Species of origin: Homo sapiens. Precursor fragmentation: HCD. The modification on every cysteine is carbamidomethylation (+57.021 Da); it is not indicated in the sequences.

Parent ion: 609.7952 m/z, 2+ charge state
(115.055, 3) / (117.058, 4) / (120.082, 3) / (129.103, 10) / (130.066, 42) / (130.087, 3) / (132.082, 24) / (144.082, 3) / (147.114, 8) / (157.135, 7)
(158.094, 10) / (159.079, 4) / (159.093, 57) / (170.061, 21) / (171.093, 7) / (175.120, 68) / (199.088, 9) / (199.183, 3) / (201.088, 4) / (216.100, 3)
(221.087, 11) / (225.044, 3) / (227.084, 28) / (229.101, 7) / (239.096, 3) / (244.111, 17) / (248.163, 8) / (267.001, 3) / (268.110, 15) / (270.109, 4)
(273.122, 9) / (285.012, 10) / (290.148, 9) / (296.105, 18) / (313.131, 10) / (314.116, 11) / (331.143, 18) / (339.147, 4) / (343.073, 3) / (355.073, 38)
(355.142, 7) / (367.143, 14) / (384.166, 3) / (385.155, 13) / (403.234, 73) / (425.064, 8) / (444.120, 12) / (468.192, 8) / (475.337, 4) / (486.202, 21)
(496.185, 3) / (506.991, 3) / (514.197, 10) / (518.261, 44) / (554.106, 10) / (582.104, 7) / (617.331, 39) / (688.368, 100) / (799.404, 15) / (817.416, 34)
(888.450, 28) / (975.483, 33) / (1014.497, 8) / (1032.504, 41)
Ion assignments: y1 (175.120), y2 (290.148), y3 (403.234), y4 (518.261), y5 (617.331), y6 (688.368), y7 (817.416), y8 (888.450), y9 (975.483), y10 (1032.504), b2 (244.111), b3 (331.143), y1-NH3 (158.094), y2-NH3 (273.122), y7-H2O (799.404), y10-H2O (1014.497), b3-H2O (313.131), b4-H2O (384.166), SA internal (159.079), AE internal (201.088), GSA internal (216.100), imm. W (159.093)
Assignment: WGSAEAVDIDR
ID confidence: 0.99
Elemental formula: C52H79N15O19; Matched intensity: 59%; Cleavages seen: 10 of 10; From protein: Mitochondrial-processing peptidase subunit alpha (PMPCA, Q10713); Residues the ladder does not order: none